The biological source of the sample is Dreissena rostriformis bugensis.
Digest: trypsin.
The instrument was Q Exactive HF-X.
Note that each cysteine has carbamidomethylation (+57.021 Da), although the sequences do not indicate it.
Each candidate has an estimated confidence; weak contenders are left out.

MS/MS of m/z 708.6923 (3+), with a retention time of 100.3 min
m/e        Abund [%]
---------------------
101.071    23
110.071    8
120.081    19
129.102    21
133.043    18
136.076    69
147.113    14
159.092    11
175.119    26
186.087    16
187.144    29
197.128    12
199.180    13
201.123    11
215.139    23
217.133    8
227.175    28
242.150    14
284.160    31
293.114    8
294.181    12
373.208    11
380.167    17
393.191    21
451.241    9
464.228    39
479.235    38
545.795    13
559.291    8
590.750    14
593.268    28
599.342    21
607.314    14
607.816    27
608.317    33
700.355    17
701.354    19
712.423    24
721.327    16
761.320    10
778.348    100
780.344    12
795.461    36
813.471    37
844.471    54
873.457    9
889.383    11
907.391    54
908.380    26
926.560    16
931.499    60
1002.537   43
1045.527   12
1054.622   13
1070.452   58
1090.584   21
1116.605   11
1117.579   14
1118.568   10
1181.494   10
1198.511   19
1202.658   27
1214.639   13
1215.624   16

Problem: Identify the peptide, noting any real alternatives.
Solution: KDIELLTIQYEGQEASMR (99%)

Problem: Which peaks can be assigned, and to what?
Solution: 175.119 = y1 | 393.191 = y3 | 464.228 = y4 | 593.268 = y5 | 721.327 = y6 | 778.348 = y7 | 907.391 = y8 | 1070.452 = y9 | 1198.511 = y10 | 599.342 = b5 | 712.423 = b6 | 813.471 = b7 | 926.560 = b8 | 1054.622 = b9 | 761.320 = y7-NH3 | 889.383 = y8-H2O | 1181.494 = y10-NH3 | 590.750 = y10-H2O++ | 795.461 = b7-H2O | 186.087 = int GQ | 199.180 = int LL-CO | 227.175 = int LL | 242.150 = int IQ | 293.114 = int YE | 101.071 = immonium Q | 136.076 = immonium Y
Likely co-fragmented peptide: ITSLASPQMILSR [z=2] - 215.139 = b2 | 844.471 = y7 | 931.499 = y8 | 1002.537 = y9 | 1202.658 = y11